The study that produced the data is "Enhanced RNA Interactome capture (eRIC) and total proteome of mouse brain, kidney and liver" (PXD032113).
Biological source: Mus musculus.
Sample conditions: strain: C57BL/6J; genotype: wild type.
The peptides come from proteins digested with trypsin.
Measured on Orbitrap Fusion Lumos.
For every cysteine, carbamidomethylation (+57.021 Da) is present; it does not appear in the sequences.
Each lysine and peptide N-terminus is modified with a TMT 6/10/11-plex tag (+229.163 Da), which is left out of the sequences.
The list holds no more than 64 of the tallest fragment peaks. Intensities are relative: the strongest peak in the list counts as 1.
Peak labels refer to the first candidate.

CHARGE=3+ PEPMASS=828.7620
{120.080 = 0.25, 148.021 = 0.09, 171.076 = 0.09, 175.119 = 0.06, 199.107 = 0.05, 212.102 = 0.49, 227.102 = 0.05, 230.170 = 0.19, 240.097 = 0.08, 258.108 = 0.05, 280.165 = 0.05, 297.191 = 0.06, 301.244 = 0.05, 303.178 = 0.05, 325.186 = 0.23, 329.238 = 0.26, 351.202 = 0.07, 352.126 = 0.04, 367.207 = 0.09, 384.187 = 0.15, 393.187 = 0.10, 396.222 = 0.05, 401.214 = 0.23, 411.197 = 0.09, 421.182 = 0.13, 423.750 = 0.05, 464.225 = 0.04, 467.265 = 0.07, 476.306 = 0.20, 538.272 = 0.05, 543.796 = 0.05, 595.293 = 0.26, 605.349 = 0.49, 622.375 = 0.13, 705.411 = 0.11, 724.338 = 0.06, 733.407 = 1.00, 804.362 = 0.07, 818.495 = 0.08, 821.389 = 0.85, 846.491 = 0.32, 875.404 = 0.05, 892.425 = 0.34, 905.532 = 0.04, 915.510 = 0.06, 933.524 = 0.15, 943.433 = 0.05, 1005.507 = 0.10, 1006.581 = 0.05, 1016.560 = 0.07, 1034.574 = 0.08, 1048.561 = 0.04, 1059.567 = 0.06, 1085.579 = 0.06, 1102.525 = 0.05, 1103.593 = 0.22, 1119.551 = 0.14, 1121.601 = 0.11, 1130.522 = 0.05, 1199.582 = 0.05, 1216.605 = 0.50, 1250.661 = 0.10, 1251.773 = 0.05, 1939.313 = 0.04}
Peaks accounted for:
- y1 +R, 175.119
- y3 +PE, 401.214
- y4 +H, 538.272
- y5 +G, 595.293
- y6 +E, 724.338
- y7 +P, 821.389
- y7^2, 411.197
- y8 +A, 892.425
- y9 +L, 1005.507
- y10 +N, 1119.551
- y11 +P, 1216.605
- b1 +V, 329.238
- b2 +F, 476.306
- b3 +E, 605.349
- b4 +Q, 733.407
- b5 +I, 846.491
- b6 +S, 933.524
- b7 +T, 1034.574
- b8 +S, 1121.601
- y3-NH3, 384.187
- y7-NH3, 804.362
- y8-NH3, 875.404
- y10-NH3, 1102.525
- y11-NH3, 1199.582
- b6-H2O, 915.510
- b7-H2O, 1016.560
- b8-H2O, 1103.593
- b9-H2O, 1250.661
- a1, 301.244
- a4, 705.411
- a5, 818.495
- a6, 905.532
- a7, 1006.581
- internal PE-CO, 199.107
- internal PN, 212.102
- internal PE, 227.102
- internal EQ-H2O, 240.097
- internal EQ, 258.108
- internal PNL, 325.186
- internal PNLA, 396.222
- internal PEGH, 421.182
- immonium F, 120.080
- cleaved tag, 230.170
Proposed peptide: VFEQISTSFPNLAPEGHPER (confidence 0.99)
Modified residues: only the fixed ones | Precursor mass error: -0.2 ppm | Backbone bonds with an ion: 18 of 19 | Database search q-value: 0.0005 | Protein match: Nesprin-2 (Syne2, Q6ZWQ0) | Residues: 3588-3607 | Measured neutral mass: 2483.264 Da